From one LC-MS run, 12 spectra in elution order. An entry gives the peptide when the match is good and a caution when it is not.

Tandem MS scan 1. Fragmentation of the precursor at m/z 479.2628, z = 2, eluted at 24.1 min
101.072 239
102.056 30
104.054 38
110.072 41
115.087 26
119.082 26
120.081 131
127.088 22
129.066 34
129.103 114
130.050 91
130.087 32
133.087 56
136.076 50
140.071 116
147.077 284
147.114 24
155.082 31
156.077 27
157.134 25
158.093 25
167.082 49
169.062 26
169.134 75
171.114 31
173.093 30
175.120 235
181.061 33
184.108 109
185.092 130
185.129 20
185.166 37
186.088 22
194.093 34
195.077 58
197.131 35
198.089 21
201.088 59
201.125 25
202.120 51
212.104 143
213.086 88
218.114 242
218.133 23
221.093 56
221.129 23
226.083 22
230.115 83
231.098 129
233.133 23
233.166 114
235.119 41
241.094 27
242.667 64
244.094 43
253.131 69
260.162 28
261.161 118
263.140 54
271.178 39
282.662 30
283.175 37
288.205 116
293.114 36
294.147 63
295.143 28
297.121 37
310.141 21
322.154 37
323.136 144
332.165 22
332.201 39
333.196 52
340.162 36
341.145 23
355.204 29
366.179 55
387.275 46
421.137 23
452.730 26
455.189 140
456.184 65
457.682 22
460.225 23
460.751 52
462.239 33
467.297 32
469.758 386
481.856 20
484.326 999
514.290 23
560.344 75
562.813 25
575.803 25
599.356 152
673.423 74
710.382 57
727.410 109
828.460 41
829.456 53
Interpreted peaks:
| m/z | ion |
|---|---|
| 175.12 | y1 |
| 288.21 | y2 |
| 387.28 | y3 |
| 484.33 | y4 |
| 242.67 | y4^2 |
| 599.36 | y5 |
| 727.41 | y6 |
| 828.46 | y7 |
| 230.12 | b2 |
| 158.09 | y1-17 |
| 271.18 | y2-17 |
| 467.30 | y4-17 |
| 710.38 | y6-17 |
| 355.20 | y6-18^2 |
| 212.10 | b2-18 |
| 213.09 | b2-17 |
| 340.16 | b3-18 |
| 341.15 | b3-17 |
| 455.19 | b4-18 |
| 101.07 | a1 |
| 202.12 | a2 |
| 469.76 | precursor-18^2 |
| 169.13 | PV-28 internal |
| 197.13 | PV internal |
| 244.09 | QD internal |
| 829.46 | y7 13C |
Proposed peptides:
* QTQDPVLR isolated at M+1 (very high)
Source protein: ABC transporter domain-containing protein (AXG93_4031s1360, A0A176WDU5)
Location: 197-204
Stretches of unproven order: none

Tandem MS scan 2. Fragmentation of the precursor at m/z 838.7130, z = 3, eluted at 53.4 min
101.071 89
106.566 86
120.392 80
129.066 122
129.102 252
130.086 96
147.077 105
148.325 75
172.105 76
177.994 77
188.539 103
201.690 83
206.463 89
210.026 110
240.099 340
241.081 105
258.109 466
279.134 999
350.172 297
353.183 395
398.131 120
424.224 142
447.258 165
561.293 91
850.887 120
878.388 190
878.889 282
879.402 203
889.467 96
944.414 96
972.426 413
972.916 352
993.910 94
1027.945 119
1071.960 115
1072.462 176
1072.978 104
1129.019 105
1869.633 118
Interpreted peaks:
| m/z | ion |
|---|---|
| 447.26 | y4 |
| 878.39 | y16^2 |
| 972.43 | y18^2 |
| 1071.96 | y20^2 |
| 258.11 | b2 |
| 944.41 | b9 |
| 129.10 | y1-18 |
| 130.09 | y1-17 |
| 172.11 | y3-17^2 |
| 1027.95 | y19-17^2 |
| 240.10 | b2-18 |
| 241.08 | b2-17 |
| 353.18 | b3-18 |
| 424.22 | b4-18 |
| 101.07 | immonium Q |
| 878.89 | y16^2 13C |
| 1072.46 | y20^2 13C |
Proposed peptides:
* EQIAQGMGESDYDISGRNDSNVK isolated at M+1 (moderate)
* EQIAQGMGESDYDISGRN[+0.9840]DSNVK (very low)
A deamidated peptide is hard to tell from a heavier isotope of the unmodified one.

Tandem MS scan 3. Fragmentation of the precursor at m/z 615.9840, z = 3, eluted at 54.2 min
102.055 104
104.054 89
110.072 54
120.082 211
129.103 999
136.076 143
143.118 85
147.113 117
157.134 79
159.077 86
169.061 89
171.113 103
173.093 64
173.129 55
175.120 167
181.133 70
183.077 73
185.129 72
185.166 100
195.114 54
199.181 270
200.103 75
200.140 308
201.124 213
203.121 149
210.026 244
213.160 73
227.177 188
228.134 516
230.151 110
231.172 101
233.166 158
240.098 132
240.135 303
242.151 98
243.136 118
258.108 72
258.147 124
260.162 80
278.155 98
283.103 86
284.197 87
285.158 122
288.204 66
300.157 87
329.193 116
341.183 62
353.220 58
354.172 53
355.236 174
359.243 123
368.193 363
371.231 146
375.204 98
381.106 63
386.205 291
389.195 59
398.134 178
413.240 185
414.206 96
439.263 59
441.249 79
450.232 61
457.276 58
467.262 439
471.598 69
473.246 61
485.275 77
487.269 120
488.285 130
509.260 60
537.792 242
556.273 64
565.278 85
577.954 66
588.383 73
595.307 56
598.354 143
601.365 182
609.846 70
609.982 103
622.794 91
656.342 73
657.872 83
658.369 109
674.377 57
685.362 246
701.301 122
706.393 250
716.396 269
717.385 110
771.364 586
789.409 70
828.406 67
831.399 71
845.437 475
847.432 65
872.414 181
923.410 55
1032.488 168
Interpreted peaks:
| m/z | ion |
|---|---|
| 175.12 | y1 |
| 288.20 | y2 |
| 359.24 | y3 |
| 488.29 | y4 |
| 601.37 | y5 |
| 716.40 | y6 |
| 845.44 | y7 |
| 487.27 | y8^2 |
| 537.79 | y9^2 |
| 595.31 | y10^2 |
| 414.21 | b3 |
| 656.34 | b5 |
| 771.36 | b6 |
| 872.41 | b7 |
| 565.28 | b9^2 |
| 622.79 | b10^2 |
| 828.41 | y7-17 |
| 556.27 | b9-18^2 |
| 609.98 | precursor-17^3 |
| 102.06 | immonium E |
Proposed peptides:
* RQEIEDTKEDLEALR isolated at M+1 (very high)
Source protein: Uncharacterized protein (MARPO_0077s0041, A0A2R6WLL1)
Location: 883-897
Stretches of unproven order: R1-E3, I4-E5

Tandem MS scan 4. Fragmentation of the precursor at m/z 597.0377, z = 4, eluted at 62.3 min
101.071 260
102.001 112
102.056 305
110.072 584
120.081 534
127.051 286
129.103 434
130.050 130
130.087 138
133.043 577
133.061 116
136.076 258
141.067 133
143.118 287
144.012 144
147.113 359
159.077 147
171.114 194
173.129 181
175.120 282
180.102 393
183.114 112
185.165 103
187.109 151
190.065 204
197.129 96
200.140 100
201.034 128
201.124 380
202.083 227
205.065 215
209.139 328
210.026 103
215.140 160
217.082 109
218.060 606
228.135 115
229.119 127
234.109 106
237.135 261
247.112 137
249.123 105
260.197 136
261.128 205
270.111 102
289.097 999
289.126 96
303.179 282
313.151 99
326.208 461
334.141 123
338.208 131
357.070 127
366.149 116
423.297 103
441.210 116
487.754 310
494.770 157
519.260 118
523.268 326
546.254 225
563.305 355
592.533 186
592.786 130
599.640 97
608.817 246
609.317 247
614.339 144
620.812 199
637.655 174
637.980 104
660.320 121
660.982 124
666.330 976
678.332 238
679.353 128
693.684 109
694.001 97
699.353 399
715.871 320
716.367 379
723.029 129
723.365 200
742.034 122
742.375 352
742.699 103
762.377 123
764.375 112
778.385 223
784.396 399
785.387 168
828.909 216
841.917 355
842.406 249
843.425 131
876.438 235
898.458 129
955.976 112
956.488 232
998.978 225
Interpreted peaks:
| m/z | ion |
|---|---|
| 175.12 | y1 |
| 303.18 | y2 |
| 487.75 | y8^2 |
| 608.82 | y10^2 |
| 666.33 | y11^2 |
| 715.87 | y12^2 |
| 784.40 | y13^2 |
| 523.27 | y13^3 |
| 841.92 | y14^2 |
| 898.46 | y15^2 |
| 998.98 | y17^2 |
| 699.35 | y18^3 |
| 723.03 | y19^3 |
| 742.03 | y20^3 |
| 218.06 | b2 |
| 289.10 | b3 |
| 956.49 | y8-18 |
| 133.04 | a1 |
| 190.07 | a2 |
| 592.53 | precursor-17^4 |
| 228.14 | GAV internal |
| 101.07 | immonium Q |
| 102.06 | immonium E |
| 110.07 | immonium H |
| 592.79 | precursor-17^4 13C |
| 609.32 | y10^2 13C |
| 716.37 | y12^2 13C |
| 723.37 | y19^3 13C |
Proposed peptides:
* C[+57.0215]GAVSNLDHVDLEGSRELEQR isolated at M+1 (very high)
Stretches of unproven order: S5-N6, L12-E13, G14-E19

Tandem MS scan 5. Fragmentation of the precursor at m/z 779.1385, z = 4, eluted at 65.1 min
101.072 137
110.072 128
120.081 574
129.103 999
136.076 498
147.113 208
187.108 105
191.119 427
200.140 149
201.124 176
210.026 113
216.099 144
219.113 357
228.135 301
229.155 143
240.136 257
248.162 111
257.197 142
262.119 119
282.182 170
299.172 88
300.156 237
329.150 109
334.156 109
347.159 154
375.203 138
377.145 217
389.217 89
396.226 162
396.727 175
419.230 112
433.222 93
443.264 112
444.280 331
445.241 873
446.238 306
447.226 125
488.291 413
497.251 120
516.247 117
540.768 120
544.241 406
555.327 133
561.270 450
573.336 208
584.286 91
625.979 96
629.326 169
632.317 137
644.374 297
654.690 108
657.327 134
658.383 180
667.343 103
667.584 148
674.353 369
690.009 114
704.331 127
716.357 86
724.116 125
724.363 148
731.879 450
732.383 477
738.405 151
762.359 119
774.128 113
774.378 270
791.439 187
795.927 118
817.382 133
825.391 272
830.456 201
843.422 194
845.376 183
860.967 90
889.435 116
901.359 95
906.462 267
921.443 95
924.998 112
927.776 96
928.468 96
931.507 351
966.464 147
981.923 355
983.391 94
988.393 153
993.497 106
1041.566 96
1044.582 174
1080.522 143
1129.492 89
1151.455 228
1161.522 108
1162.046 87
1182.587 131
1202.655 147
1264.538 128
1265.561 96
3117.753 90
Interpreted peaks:
| m/z | ion |
|---|---|
| 147.11 | y1 |
| 445.24 | y5 |
| 573.34 | y6 |
| 644.37 | y7 |
| 791.44 | y8 |
| 396.23 | y8^2 |
| 906.46 | y9 |
| 993.50 | y10 |
| 497.25 | y10^2 |
| 1080.52 | y11 |
| 540.77 | y11^2 |
| 731.88 | y15^2 |
| 795.93 | y16^2 |
| 843.42 | y24^3 |
| 219.11 | b2 |
| 447.23 | b4 |
| 584.29 | b5 |
| 901.36 | b8 |
| 988.39 | b9 |
| 1151.46 | b10 |
| 1264.54 | b11 |
| 825.39 | b14^2 |
| 774.38 | b21^3 |
| 129.10 | y1-18 |
| 187.11 | y2-17 |
| 555.33 | y6-18 |
| 889.44 | y9-17 |
| 674.35 | y14-18^2 |
| 191.12 | a2 |
| 419.23 | a4 |
| 774.13 | precursor-18^4 |
| 282.18 | PAL internal |
| 110.07 | immonium H |
| 120.08 | immonium F |
| 136.08 | immonium Y |
| 396.73 | y8^2 13C |
| 732.38 | y15^2 13C |
Proposed peptides:
* AFLDHSDDSYIEKKPALTSSDFAKPGSGK isolated at M+2 (very high)
Stretches of unproven order: A1-F2, L3-D4, S6-D8, E12-K13, P15-T18, P25-G28

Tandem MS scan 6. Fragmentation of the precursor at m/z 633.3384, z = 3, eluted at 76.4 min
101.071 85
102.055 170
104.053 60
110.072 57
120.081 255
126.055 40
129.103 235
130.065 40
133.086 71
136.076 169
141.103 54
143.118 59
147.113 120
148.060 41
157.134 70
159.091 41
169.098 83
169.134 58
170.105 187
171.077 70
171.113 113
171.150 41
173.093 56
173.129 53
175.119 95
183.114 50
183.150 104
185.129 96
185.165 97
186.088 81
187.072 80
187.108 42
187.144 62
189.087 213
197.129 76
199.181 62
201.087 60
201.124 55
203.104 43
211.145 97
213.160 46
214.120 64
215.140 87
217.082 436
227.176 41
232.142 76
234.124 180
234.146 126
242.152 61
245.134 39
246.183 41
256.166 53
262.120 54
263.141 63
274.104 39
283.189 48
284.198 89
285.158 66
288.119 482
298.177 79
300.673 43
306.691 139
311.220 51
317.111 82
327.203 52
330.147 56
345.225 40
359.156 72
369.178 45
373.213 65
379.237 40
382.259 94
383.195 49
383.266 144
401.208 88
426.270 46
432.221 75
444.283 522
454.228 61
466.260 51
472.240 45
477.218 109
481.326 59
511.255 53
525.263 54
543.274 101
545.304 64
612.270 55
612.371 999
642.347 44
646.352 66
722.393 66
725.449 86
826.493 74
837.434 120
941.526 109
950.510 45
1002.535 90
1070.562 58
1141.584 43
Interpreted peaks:
| m/z | ion |
|---|---|
| 147.11 | y1 |
| 234.15 | y2 |
| 444.28 | y4 |
| 612.37 | y6 |
| 306.69 | y6^2 |
| 725.45 | y7 |
| 826.49 | y8 |
| 941.53 | y9 |
| 1070.56 | y10 |
| 217.08 | b2 |
| 288.12 | b3 |
| 401.21 | b4 |
| 472.24 | b5 |
| 543.27 | b6 |
| 642.35 | b7 |
| 129.10 | y1-18 |
| 426.27 | y4-18 |
| 298.18 | y6-17^2 |
| 383.20 | b4-18 |
| 454.23 | b5-18 |
| 525.26 | b6-18 |
| 189.09 | a2 |
| 242.15 | AAV internal |
| 256.17 | AIA internal |
| 285.16 | AVN internal |
| 327.20 | AIAA internal |
| 102.06 | immonium E |
Proposed peptides:
* SEAIAAVNAEDTLPAPLSK isolated at M+1 (very high)
Stretches of unproven order: S1-E2, N8-A9, P14-A15, P16-L17

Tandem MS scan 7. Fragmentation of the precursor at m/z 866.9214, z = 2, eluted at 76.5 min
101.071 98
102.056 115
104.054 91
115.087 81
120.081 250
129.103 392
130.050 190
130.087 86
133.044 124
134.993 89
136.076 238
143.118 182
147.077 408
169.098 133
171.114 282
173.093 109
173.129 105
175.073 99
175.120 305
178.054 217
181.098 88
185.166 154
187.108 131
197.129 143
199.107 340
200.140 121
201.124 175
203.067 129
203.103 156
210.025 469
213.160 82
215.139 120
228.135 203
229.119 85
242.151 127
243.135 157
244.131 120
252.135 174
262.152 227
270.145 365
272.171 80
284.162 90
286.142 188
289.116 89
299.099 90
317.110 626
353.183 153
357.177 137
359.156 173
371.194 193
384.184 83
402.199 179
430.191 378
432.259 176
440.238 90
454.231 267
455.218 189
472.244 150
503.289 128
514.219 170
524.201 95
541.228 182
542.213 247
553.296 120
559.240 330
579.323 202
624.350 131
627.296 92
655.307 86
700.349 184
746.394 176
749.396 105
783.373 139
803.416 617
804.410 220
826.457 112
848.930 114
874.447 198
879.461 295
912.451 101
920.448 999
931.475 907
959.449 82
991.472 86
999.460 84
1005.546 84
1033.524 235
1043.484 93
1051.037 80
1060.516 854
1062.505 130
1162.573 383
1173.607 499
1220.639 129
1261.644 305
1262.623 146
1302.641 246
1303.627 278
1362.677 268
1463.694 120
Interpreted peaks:
| m/z | ion |
|---|---|
| 175.12 | y1 |
| 262.15 | y2 |
| 432.26 | y4 |
| 503.29 | y5 |
| 746.39 | y7 |
| 803.42 | y8 |
| 874.45 | y9 |
| 931.48 | y10 |
| 1060.52 | y11 |
| 1173.61 | y12 |
| 1302.64 | y13 |
| 203.07 | b2 |
| 317.11 | b3 |
| 430.19 | b4 |
| 559.24 | b5 |
| 1043.48 | b11 |
| 299.10 | b3-18 |
| 541.23 | b5-18 |
| 542.21 | b5-17 |
| 175.07 | a2 |
| 289.12 | a3 |
| 402.20 | a4 |
| 242.15 | AGI internal |
| 357.18 | NLE internal |
| 371.19 | IEGA internal |
| 102.06 | immonium E |
Proposed peptides:
* SDNLEIEGAGGWAGISR isolated at M+1 (very high)
Source protein: Uncharacterized protein (AXG93_1278s1120, A0A176WS35)
Location: 319-335
Stretches of unproven order: S1-D2, G14-I15

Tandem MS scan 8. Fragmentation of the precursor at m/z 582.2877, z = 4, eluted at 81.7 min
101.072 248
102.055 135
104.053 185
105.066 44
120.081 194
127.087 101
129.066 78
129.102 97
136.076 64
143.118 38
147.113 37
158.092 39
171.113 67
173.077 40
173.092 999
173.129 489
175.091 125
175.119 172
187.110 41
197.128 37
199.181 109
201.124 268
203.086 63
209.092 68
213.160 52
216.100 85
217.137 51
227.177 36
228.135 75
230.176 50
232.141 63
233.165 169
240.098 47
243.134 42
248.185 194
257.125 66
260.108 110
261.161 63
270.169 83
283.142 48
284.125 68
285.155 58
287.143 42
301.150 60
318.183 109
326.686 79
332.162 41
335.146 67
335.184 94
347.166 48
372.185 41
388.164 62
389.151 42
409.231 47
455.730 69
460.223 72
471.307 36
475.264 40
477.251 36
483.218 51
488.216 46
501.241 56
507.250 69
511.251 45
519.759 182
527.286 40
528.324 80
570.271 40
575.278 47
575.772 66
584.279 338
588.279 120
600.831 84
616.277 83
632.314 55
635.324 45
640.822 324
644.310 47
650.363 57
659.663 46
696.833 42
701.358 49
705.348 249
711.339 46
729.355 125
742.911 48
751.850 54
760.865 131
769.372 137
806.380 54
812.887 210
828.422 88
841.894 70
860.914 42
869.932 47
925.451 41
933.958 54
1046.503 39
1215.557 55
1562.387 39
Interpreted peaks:
| m/z | ion |
|---|---|
| 175.12 | y1 |
| 409.23 | y3 |
| 326.69 | y5^2 |
| 455.73 | y7^2 |
| 519.76 | y8^2 |
| 584.28 | y9^2 |
| 640.82 | y10^2 |
| 705.35 | y11^2 |
| 769.37 | y12^2 |
| 812.89 | y13^2 |
| 201.12 | b2 |
| 332.16 | b3 |
| 460.22 | b4 |
| 588.28 | b5 |
| 158.09 | y1-17 |
| 575.28 | y9-18^2 |
| 575.77 | y9-17^2 |
| 632.31 | y10-17^2 |
| 696.83 | y11-17^2 |
| 760.87 | y12-17^2 |
| 860.91 | y14-17^2 |
| 570.27 | b5-18 |
| 173.13 | a2 |
| 388.16 | MQQ internal |
| 101.07 | immonium Q |
| 102.06 | immonium E |
| 104.05 | immonium M |
Proposed peptides:
* SLMQQLSQELEQEESRPHR isolated at M+1 (very high)
Source protein: RRM domain-containing protein (AXG93_4324s1470, A0A176W012)
Location: 439-457
Stretches of unproven order: S1-L2, S15-R16, P17-H18

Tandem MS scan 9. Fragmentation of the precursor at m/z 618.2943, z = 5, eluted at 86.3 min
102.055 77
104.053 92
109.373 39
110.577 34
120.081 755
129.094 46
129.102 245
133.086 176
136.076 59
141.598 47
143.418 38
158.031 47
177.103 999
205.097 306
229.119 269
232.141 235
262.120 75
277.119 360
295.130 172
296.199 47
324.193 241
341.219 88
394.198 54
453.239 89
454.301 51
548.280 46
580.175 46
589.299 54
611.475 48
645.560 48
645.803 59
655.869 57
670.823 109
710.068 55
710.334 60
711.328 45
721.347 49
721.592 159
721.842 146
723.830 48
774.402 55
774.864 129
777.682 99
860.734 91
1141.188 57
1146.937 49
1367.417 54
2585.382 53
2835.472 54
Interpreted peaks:
| m/z | ion |
|---|---|
| 232.14 | y2 |
| 589.30 | y5 |
| 774.40 | y7 |
| 774.86 | y14^2 |
| 777.68 | y21^3 |
| 205.10 | b2 |
| 262.12 | b3 |
| 177.10 | a2 |
| 229.12 | LD internal |
| 102.06 | immonium E |
| 104.05 | immonium M |
| 120.08 | immonium F |
Proposed peptides:
* GFGFVTFHDEAAMKEAIESMNGKELDGR isolated at M+1 (high)
Stretches of unproven order: G1-F2, F4-F7, H8-K14, E15-N21, G22-K23, E24-D26, G27-R28

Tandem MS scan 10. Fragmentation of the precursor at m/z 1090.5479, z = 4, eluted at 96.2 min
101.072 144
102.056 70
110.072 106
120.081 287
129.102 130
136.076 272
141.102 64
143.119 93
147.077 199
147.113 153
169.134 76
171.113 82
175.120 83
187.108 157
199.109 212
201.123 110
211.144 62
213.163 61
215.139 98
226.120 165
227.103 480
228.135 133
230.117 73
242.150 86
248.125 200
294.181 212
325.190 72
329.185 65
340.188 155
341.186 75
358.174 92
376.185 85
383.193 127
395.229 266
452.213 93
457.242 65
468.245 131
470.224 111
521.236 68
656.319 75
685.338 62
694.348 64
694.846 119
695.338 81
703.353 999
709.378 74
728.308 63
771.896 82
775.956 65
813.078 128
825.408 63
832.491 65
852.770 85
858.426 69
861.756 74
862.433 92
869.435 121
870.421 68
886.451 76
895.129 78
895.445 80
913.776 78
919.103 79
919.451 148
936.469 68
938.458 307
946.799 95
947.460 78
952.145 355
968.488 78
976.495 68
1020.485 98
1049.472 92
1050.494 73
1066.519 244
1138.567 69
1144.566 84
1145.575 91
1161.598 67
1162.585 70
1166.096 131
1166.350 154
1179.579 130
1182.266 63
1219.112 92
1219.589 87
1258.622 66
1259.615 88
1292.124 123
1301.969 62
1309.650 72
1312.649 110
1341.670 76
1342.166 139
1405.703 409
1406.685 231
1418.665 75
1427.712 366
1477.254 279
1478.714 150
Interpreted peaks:
| m/z | ion |
|---|---|
| 147.11 | y1 |
| 294.18 | y2 |
| 395.23 | y3 |
| 709.38 | y6 |
| 938.46 | y8 |
| 1066.52 | y9 |
| 1179.58 | y10 |
| 1405.70 | y12 |
| 703.35 | y12^2 |
| 325.19 | b3 |
| 1292.12 | b22^2 |
| 861.76 | b22^3 |
| 1341.67 | b23^2 |
| 1427.71 | b25^2 |
| 952.15 | b25^3 |
| 1477.25 | b26^2 |
| 129.10 | y1-18 |
| 1049.47 | y9-17 |
| 1161.60 | y10-18 |
| 1162.59 | y10-17 |
| 694.35 | y12-18^2 |
| 694.85 | y12-17^2 |
| 169.13 | a2 |
| 329.19 | QSI internal |
| 340.19 | PEI internal |
| 376.19 | FLD internal |
| 468.25 | PEIQ internal |
| 101.07 | immonium Q |
| 102.06 | immonium E |
| 110.07 | immonium H |
| 120.08 | immonium F |
| 1342.17 | b23^2 13C |
Proposed peptides:
* VPQSIDQLRDTLQFLDLSHNDFVGDVPEIQNDNTVTFK isolated at M+1 (high)
Stretches of unproven order: V1-Q3, S4-F22, G24-D25, P27-E28, N31-D32, N33-V35

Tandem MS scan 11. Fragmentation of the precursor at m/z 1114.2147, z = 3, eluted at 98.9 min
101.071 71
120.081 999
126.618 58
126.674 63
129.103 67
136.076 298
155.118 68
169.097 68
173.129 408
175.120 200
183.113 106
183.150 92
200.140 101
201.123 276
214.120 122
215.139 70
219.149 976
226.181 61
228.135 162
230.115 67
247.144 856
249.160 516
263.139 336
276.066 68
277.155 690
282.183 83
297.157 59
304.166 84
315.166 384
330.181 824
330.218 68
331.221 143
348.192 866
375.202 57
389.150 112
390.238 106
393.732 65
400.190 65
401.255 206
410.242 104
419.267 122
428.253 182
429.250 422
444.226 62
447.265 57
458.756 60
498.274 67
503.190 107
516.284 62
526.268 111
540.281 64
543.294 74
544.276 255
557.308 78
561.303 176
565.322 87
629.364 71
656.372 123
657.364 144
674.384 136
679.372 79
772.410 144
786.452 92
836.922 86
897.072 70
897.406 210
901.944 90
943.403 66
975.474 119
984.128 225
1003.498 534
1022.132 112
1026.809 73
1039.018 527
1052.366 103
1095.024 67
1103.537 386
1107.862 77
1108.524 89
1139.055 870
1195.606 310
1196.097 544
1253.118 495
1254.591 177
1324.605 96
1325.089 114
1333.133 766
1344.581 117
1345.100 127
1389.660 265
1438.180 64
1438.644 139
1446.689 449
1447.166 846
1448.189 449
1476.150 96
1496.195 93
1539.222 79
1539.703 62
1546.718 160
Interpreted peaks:
| m/z | ion |
|---|---|
| 175.12 | y1 |
| 331.22 | y2 |
| 786.45 | y6 |
| 393.73 | y6^2 |
| 565.32 | y9^2 |
| 679.37 | y11^2 |
| 772.41 | y13^2 |
| 836.92 | y14^2 |
| 1003.50 | y17^2 |
| 1039.02 | y18^2 |
| 1103.54 | y19^2 |
| 1139.06 | y20^2 |
| 1195.61 | y21^2 |
| 1253.12 | y22^2 |
| 1333.13 | y23^2 |
| 1389.66 | y24^2 |
| 1446.69 | y25^2 |
| 1496.20 | y26^2 |
| 1546.72 | y27^2 |
| 247.14 | b2 |
| 348.19 | b3 |
| 447.27 | b4 |
| 561.30 | b5 |
| 674.38 | b6 |
| 1095.02 | y19-17^2 |
| 1324.61 | y23-17^2 |
| 1438.18 | y25-17^2 |
| 330.18 | b3-18 |
| 429.25 | b4-18 |
| 543.29 | b5-18 |
| 544.28 | b5-17 |
| 656.37 | b6-18 |
| 657.36 | b6-17 |
| 219.15 | a2 |
| 419.27 | a4 |
| 1107.86 | precursor-17^3 |
| 173.13 | VT-28 internal |
| 183.11 | VT-18 internal |
| 200.14 | NL-28 internal |
| 201.12 | VT internal |
| 214.12 | VN internal |
| 215.14 | TL internal |
| 228.14 | NL internal |
| 276.07 | C[+57.0215]D internal |
| 297.16 | TVN-18 internal |
| 315.17 | TVN internal |
| 389.15 | LC[+57.0215]D internal |
| 428.25 | TVNL internal |
| 503.19 | NLC[+57.0215]D internal |
| 120.08 | immonium F |
Proposed peptides:
* FVTVNLC[+57.0215]DIAEAGFEEGEEVTLENLVERR isolated at M+2 (very high)
Source protein: Large ribosomal subunit protein uL15/eL18 domain-containing protein (AXG93_1864s1060, A0A176WPF5)
Location: 157-185
Stretches of unproven order: F1-V2, G13-E15, G17-E18, E19-V20, T21-E23, N24-E27

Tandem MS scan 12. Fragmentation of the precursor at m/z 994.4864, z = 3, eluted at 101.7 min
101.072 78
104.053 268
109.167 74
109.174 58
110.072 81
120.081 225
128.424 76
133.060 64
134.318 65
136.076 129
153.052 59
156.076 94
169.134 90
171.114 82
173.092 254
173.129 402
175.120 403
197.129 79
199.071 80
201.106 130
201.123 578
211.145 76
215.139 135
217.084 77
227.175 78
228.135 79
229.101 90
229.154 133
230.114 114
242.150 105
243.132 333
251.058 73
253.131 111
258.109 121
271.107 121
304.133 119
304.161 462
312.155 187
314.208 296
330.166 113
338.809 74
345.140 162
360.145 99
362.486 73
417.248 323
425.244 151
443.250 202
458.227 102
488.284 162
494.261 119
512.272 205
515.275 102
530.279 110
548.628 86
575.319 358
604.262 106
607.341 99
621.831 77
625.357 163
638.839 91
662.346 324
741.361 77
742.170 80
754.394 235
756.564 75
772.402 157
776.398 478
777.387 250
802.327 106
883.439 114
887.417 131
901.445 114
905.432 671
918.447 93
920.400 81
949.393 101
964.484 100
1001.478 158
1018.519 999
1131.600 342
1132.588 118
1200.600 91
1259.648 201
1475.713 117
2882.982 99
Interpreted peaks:
| m/z | ion |
|---|---|
| 175.12 | y1 |
| 304.16 | y2 |
| 417.25 | y3 |
| 488.28 | y4 |
| 575.32 | y5 |
| 662.35 | y6 |
| 776.40 | y7 |
| 905.43 | y8 |
| 1018.52 | y9 |
| 1131.60 | y10 |
| 1259.65 | y11 |
| 1475.71 | y13 |
| 201.12 | b2 |
| 314.21 | b3 |
| 443.25 | b4 |
| 530.28 | b5 |
| 772.40 | b7 |
| 901.45 | b8 |
| 887.42 | y8-18 |
| 1001.48 | y9-17 |
| 621.83 | y11-17^2 |
| 425.24 | b4-18 |
| 512.27 | b5-18 |
| 625.36 | b6-18 |
| 754.39 | b7-18 |
| 883.44 | b8-18 |
| 173.13 | a2 |
| 201.11 | PM-28 internal |
| 215.14 | IE-28 internal |
| 227.18 | II internal |
| 229.10 | PM internal |
| 230.11 | EQ-28 internal |
| 242.15 | QI internal |
| 243.13 | IE internal |
| 258.11 | EQ internal |
| 312.16 | IES-18 internal |
| 330.17 | IES internal |
| 345.14 | SEQ internal |
| 458.23 | LSEQ internal |
| 604.26 | PMMML internal |
| 101.07 | immonium Q |
| 104.05 | immonium M |
Proposed peptides:
* SIIESLEEPMMMLSEQIIENSSAIER isolated at M+2 (very high)
Source protein: Uncharacterized protein (MARPO_0077s0041, A0A2R6WLL1)
Location: 856-881
Stretches of unproven order: S1-I2, L6-E7, P9-L13, S14-E15

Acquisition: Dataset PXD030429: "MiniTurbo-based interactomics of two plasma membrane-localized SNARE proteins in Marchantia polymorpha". Taxon: Marchantia polymorpha. Digested with trypsin. Instrument: Q Exactive, HCD.